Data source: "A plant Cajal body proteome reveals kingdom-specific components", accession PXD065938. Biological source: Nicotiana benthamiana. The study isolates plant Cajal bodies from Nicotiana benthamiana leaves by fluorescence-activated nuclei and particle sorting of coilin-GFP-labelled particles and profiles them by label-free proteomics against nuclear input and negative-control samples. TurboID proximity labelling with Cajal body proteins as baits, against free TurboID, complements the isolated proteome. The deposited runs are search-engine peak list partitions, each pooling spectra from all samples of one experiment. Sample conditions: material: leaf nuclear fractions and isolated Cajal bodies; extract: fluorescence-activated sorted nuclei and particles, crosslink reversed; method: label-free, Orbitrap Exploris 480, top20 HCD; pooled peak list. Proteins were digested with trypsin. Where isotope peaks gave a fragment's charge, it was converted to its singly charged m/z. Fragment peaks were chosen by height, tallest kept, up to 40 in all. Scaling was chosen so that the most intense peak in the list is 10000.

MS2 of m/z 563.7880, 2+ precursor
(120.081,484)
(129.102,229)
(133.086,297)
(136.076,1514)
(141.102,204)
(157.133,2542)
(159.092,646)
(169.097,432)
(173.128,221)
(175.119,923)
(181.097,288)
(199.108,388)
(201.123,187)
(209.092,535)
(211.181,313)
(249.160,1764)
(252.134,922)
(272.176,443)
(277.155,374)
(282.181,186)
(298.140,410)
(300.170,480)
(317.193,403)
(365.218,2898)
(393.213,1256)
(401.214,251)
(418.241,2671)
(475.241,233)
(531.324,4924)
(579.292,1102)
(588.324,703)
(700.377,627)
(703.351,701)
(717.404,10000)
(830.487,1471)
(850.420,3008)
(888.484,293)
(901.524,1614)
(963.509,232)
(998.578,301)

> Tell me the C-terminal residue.
Arginine, R.

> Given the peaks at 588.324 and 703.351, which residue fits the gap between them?
Peak-to-peak difference 115.027; matches aspartate (D), residue mass 115.027.

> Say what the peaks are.
y1 175.119; y3 475.241; y4 588.324; y5 703.351; y6 850.420; y7 963.509; b2 277.155; a2 249.160; imm F 120.081; imm Y 136.076

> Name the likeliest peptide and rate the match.
1. YIFDLYHR: 0.99